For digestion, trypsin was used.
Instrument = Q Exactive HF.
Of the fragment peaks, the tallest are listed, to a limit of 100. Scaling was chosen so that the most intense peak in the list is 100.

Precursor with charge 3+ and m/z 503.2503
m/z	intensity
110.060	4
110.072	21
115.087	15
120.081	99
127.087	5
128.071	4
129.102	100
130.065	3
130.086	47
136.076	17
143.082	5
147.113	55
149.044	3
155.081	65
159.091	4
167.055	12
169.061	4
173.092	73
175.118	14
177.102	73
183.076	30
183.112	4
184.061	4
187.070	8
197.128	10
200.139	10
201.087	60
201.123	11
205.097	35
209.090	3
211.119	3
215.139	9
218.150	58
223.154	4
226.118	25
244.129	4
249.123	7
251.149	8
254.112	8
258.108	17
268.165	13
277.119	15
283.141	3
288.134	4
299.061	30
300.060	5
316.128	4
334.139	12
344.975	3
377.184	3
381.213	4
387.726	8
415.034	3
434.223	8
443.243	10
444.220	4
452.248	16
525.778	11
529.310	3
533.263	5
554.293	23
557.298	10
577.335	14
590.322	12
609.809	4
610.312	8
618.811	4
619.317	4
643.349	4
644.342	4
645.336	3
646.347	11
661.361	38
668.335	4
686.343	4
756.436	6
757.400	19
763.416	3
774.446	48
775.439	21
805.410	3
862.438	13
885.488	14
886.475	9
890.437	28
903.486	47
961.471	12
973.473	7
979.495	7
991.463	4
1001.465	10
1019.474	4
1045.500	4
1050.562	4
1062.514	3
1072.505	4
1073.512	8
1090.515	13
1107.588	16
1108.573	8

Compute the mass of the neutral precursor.
1506.729 Da; that is (m/z − 1.00728) times 3.

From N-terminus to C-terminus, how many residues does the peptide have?
Residues: 14.

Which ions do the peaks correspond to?
y1 +K at 147.113, y2 +A at 218.150, y4 +SE at 434.223, y5 +R at 590.322, y6 +A at 661.361, y7 +L at 774.446, y7++ at 387.726, y8 +E at 903.486, y8++ at 452.248, y9 +F at 1050.562, y9++ at 525.778, y10 +G at 1107.588, y10++ at 554.293, y11++ +E at 618.811, b2 +EA at 201.087, y1-H2O at 129.102, y1-NH3 at 130.086, y2-H2O at 200.139, y2-NH3 at 201.123, y6-H2O at 643.349, y6-NH3 at 644.342, y7-H2O at 756.436, y8-H2O at 885.488, y8-H2O++ at 443.243, y11-H2O++ at 609.809, b2-H2O at 183.076, b3-H2O at 254.112, a2 at 173.092, a3 at 244.129, internal AA-CO at 115.087, internal AA at 143.082, internal EG-H2O at 169.061, internal GF-CO at 177.102, internal EG at 187.070, internal GF at 205.097, internal FE-CO at 249.123, internal AEG at 258.108, internal FE at 277.119, internal EGF-H2O at 316.128, internal EGF at 334.139, internal ARSE at 444.220, F immonium at 120.081, y11++ 13C at 619.317

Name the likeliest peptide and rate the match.
EAAEGFELARSEAK
P(correct): 99%

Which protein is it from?
propionyl-CoA carboxylase (SAMN04488557_1054, A0A1I7N249, Hyphomicrobium facile), residues 194 to 207.

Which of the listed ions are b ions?
b2.

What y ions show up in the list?
y1, y2, y4, y5, y6, y7, y8, y9, y10 and y11.

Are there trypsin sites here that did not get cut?
After R10; 1 in total.